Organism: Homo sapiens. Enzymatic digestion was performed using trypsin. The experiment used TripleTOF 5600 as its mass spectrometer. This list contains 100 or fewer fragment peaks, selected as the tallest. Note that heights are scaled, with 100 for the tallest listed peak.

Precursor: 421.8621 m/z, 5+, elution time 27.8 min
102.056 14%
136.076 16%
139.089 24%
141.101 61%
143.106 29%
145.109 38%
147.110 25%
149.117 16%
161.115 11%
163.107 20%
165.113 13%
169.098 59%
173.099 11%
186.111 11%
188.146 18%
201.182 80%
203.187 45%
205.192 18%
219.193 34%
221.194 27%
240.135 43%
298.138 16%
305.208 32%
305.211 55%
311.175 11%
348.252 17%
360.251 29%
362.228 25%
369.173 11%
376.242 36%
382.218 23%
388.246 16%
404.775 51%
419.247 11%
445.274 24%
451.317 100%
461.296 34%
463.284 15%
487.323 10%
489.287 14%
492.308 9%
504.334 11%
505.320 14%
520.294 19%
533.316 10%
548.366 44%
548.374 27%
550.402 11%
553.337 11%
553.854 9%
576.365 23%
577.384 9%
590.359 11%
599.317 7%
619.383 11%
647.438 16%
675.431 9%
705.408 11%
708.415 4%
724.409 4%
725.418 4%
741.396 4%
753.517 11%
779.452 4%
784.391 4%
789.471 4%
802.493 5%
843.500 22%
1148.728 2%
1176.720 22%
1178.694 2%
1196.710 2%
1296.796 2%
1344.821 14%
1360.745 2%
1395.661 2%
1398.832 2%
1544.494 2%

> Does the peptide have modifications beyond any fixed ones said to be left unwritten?
Yes, it is modified: an iTRAQ 8-plex tag on the N-terminus, an iTRAQ 8-plex tag on K2 and an iTRAQ 8-plex tag on K13.

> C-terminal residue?
K, lysine.

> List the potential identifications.
1. [iTRAQ8plex]-AK[iTRAQ8plex]PAEAPAAAAPK[iTRAQ8plex], very strong

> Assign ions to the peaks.
y1+: 451.317
intact tag: 305.211
b2++: 404.775
b1+: 376.242
y2+: 548.374
b6+: 1176.720
a1+: 348.252
Imm-E: 102.056
b8+: 1344.821
b5++: 553.337
b9++: 708.415
b11++: 779.452
b9-NH3+: 1398.832